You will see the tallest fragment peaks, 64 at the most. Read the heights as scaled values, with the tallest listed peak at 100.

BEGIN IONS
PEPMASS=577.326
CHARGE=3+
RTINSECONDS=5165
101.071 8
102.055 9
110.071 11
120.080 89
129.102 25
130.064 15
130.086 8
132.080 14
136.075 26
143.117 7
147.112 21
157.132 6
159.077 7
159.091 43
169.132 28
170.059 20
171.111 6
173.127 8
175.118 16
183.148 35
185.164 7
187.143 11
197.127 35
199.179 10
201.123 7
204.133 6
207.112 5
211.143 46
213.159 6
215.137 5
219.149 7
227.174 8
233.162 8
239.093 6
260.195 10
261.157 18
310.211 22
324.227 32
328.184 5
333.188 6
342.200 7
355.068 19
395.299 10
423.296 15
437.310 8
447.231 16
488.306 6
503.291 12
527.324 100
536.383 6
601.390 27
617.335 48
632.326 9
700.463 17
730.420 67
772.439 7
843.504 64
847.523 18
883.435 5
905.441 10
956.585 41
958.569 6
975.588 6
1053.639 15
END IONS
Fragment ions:
| m/z | ion |
|---|---|
| 101.071 | immonium Q |
| 120.080 | immonium F |
| 129.102 | y(1)-H2O |
| 130.086 | y(1)-NH3 |
| 147.112 | y(1) |
| 159.091 | immonium W |
| 187.143 | y(3)++ |
| 260.195 | y(2) |
| 328.184 | int(VLD) |
| 342.200 | int(LDL) |
| 488.306 | y(4) |
| 601.390 | y(5) |
| 700.463 | y(6) |
| 772.439 | y(13)++ |
| 847.523 | y(7) |
| 883.435 | b(7) |
| 975.588 | y(8) |
Best candidate: WPAK[+114.0429]SAQFVLDLLK
Assignment confidence: very high, 99%
Elemental formula: C82H128N20O21 | Monoisotopic mass: 1728.9563 Da | Explained intensity: 26% | Backbone bonds with an ion: 9 of 13 | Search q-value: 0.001 | Neutral mass: 1728.956 Da | Order not fixed by the main ion series: P2-A6
Probable second peptide in the scan: VPLILGIWGGK, 2+, precursor 576.86. Ions: b(2) 197.127, y(2) 204.133, y(3) 261.157, b(3) 310.211, b(4) 423.296, y(4) 447.231, y(6) 617.335, y(7) 730.420, y(8) 843.504, y(9) 956.585, y(10) 1053.639

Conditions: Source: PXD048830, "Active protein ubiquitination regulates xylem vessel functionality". This one is from Arabidopsis thaliana. Conditions of this sample: material: seedling; treatment: dexamethasone (DEX); dose: 10 uM; time: 6 h; medium: Murashige and Skoog medium; extract: ubiquitin remnant (K-ε-GG) peptide immunoprecipitation. Enzymatic digestion was performed using trypsin. MS2 spectra: HCD, acquired on Q Exactive Plus.